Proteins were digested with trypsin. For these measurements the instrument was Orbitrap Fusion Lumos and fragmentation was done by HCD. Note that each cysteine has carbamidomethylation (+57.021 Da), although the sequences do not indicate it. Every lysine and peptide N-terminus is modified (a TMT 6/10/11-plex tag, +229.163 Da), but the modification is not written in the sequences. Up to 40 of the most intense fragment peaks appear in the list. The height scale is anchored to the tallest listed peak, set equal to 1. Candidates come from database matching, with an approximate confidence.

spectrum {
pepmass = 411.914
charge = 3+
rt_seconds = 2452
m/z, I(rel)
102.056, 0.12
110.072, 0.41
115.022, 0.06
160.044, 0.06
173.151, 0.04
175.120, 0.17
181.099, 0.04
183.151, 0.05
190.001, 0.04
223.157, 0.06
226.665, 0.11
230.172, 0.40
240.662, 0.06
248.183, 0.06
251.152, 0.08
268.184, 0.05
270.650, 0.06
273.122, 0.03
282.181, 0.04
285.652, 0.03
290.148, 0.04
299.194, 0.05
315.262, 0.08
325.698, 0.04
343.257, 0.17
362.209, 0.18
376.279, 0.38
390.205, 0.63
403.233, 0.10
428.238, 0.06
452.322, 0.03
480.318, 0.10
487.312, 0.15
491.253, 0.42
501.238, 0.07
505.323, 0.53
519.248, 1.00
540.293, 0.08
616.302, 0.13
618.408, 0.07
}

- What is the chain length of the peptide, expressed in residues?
  It has 8 residues.

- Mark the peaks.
  y1 +R 175.120
y2 +D 290.148
y3 +L 403.233
y4 +H 540.293
y4++ 270.650
b1 +L 343.257
b2 +H 480.318
b2++ 240.662
y2-NH3 273.122
b3-H2O++ 282.181
a1 315.262
a2 452.322
imm H 110.072
intact tag 230.172

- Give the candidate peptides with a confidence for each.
  LHTLHLDR [99%]

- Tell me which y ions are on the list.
  y1, y2, y3 and y4.

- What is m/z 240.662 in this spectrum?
  The ion at m/z 240.662 is b2++, corresponding to the first 2 residues (LH), charge 2+.

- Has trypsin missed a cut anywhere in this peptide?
  No.